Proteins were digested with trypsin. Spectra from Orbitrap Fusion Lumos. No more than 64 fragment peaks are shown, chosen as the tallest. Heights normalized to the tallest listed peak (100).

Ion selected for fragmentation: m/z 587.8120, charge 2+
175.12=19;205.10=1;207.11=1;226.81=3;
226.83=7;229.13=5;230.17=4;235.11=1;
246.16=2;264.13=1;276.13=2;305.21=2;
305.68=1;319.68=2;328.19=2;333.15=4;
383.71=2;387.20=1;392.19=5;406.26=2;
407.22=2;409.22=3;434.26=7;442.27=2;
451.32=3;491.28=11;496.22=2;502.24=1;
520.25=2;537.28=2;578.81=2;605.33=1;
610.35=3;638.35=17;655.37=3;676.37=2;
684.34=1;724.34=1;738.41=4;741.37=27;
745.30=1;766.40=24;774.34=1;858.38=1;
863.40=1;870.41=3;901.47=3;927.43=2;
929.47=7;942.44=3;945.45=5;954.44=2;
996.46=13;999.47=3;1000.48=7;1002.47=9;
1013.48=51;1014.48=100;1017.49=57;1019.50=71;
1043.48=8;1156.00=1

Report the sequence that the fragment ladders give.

Neutral mass 1173.609 Da (precursor m/z 587.8120, 2+).

y ladder, starting at 19.018 for water plus a proton, read from the C-terminus:
y1 175.12: +156.10 = R
y2 246.16: +71.04 = A
y3 409.22: +163.06 = Y
y4 537.28: +128.06 = Q
y5 684.34: +147.06 = F
y6 741.37: +57.03 = G
Taking the last y ion from MH+ leaves 433.25 = E with the terminal +304.21

Starting from a proton (1.007), the b series reads from the N-terminus:
b1 434.26: +433.25 = E with the terminal +304.21
b2 491.28: +57.02 = G
b3 638.35: +147.07 = F
b4 766.40: +128.05 = Q
b5 929.47: +163.07 = Y
Taking water and the last b ion from MH+ leaves 227.14 = a gap that fits A + R, or L/I + N, or Q + V (order open)

The peptide assignment is (+304.21)-EGFQYAR, for which the calculated mass is 1173.610 Da.

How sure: secure, 99%
Peak annotations: 175.12 is y1+ | 229.13 is y2-NH3+ | 246.16 is y2+ | 305.21 is intact tag | 333.15 is int. GFQ | 392.19 is y3-NH3+ | 406.26 is a1+ | 409.22 is y3+ | 434.26 is b1+ | 491.28 is b2+ | 496.22 is int. GFQY | 520.25 is y4-NH3+ | 537.28 is y4+ | 578.81 is prec-H2O++ | 610.35 is a3+ | 638.35 is b3+ | 684.34 is y5+ | 724.34 is y6-NH3+ | 738.41 is a4+ | 741.37 is y6+ | 766.40 is b4+ | 901.47 is a5+ | 929.47 is b5+